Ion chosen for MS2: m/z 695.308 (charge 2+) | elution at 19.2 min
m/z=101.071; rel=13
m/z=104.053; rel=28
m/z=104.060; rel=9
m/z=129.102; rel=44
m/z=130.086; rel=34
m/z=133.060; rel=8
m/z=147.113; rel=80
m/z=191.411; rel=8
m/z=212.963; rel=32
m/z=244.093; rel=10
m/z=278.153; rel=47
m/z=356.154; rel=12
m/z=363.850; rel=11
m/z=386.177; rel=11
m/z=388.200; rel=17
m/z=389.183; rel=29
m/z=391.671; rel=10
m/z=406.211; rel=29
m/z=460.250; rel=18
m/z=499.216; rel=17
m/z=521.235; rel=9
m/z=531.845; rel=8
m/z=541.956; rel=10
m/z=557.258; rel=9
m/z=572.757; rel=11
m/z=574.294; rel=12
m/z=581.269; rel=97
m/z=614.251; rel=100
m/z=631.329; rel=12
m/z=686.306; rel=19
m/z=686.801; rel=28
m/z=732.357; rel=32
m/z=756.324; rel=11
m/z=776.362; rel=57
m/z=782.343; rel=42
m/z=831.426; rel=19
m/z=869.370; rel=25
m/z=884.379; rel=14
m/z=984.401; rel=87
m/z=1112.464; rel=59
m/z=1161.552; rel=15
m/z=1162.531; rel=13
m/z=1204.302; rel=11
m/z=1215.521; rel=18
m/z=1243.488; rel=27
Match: [Acetyl]-ADNRDPASDQMK (near certain)
PTMs: acetylation on the N-terminus | Elemental formula: C54H88N18O23S | Calculated mass: 1388.5990 Da | Intensity explained: 79% | From protein: Catalase (CAT, P00432) | Position in protein: 2-13 | Organism: Bos taurus | Measured neutral mass: 1388.601 Da
Annotation: 101.07: immonium Q | 104.05: immonium M | 129.10: y(1)-H2O | 130.09: y(1)-NH3 | 147.11: y(1) | 244.09: int. DQ | 278.15: y(2) | 356.15: b(6)^2 | 386.18: int. DNR | 388.20: y(3)-H2O | 389.18: y(3)-NH3 | 391.67: b(7)^2 | 406.21: y(3) | 499.22: int. PASDQ | 521.24: y(4) | 572.76: y(10)-NH3^2 | 581.27: y(10)^2 | 614.25: b(5) | 686.31: parent-H2O^2 | 686.80: parent-NH3^2 | 776.36: y(7) | 782.34: b(7) | 869.37: b(8) | 984.40: b(9) | 1112.46: b(10) | 1161.55: y(10) | 1243.49: b(11)

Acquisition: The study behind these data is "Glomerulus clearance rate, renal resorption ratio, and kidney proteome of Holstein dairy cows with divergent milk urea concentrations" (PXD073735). Organism of origin: Bos taurus. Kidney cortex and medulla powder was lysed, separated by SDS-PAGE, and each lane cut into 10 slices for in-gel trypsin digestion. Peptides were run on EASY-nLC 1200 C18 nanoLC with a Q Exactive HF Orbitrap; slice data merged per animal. The sample: strain: German Holstein; material: kidney cortex and medulla; medium: total mixed ration, 15% crude protein. The protease used was trypsin. The measurements were made on Q Exactive HF.